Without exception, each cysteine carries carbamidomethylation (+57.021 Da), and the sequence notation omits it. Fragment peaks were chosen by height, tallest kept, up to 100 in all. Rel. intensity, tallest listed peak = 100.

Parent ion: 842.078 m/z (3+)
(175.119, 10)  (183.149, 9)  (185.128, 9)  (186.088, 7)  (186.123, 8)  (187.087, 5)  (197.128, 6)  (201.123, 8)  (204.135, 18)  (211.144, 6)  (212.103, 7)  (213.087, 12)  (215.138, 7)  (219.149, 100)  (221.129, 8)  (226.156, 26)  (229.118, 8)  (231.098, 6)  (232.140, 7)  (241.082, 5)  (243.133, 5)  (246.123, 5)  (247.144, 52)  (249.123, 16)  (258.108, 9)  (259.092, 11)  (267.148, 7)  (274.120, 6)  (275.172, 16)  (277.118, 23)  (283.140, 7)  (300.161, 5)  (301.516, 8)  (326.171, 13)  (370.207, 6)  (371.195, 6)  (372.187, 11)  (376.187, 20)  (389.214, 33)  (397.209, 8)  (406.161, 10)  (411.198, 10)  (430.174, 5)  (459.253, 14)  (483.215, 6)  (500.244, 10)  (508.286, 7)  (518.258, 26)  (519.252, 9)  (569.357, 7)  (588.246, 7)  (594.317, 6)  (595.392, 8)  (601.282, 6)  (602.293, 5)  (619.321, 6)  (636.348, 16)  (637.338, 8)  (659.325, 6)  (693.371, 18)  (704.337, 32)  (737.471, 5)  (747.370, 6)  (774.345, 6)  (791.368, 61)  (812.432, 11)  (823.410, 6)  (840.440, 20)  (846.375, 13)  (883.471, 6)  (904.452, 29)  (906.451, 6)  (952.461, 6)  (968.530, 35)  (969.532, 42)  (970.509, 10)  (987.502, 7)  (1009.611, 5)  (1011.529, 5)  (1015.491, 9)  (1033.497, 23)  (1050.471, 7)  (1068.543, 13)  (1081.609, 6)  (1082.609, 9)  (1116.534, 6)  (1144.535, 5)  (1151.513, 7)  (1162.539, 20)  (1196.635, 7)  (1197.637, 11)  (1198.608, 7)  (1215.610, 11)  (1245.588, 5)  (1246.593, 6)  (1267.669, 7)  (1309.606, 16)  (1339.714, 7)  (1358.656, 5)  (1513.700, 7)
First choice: FVEPKPNAQGFFEELSWENAGK
Conf.: 99%
Modifications: none | Matched intensity: 62% | Backbone bonds with an ion: 16 of 21 | Measured neutral mass: 2523.212 Da
Annotation: 204.14 is y(2) | 275.17 is y(3) | 389.21 is y(4) | 518.26 is y(5) | 704.34 is y(6) | 791.37 is y(7) | 904.45 is y(8) | 1033.50 is y(9) | 1162.54 is y(10) | 1309.61 is y(11) | 1513.70 is y(13) | 247.14 is b(2) | 376.19 is b(3) | 812.43 is b(7) | 883.47 is b(8) | 1011.53 is b(9) | 1068.54 is b(10) | 1215.61 is b(11) | 186.12 is y(2)-H2O | 372.19 is y(4)-NH3 | 500.24 is y(5)-H2O | 774.35 is y(7)-NH3 | 1015.49 is y(9)-H2O | 1144.54 is y(10)-H2O | 1116.53 is b(19)-H2O(2+) | 219.15 is a(2) | 186.09 is int(NA) | 201.12 is int(LS) | 212.10 is int(PN) | 215.14 is int(EL-CO) | 226.16 is int(PK) | 229.12 is int(VE) | 231.10 is int(EE-CO) | 241.08 is int(EE-H2O) | 243.13 is int(EL) | 246.12 is int(SW-CO) | 249.12 is int(FE-CO) | 259.09 is int(EE) | 274.12 is int(SW) | 277.12 is int(FE) | 283.14 is int(PNA) | 326.17 is int(VEP) | 406.16 is int(FEE) | 411.20 is int(PNAQ) | 430.17 is int(WEN) | 508.29 is int(PKPNA) | 636.35 is int(PKPNAQ)

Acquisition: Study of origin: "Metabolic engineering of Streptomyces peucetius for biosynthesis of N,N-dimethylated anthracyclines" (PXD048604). The analysed material came from Streptomyces peucetius subsp. caesius. Enzyme: trypsin. Instrument used: Q Exactive HF. Fragmentation used: HCD.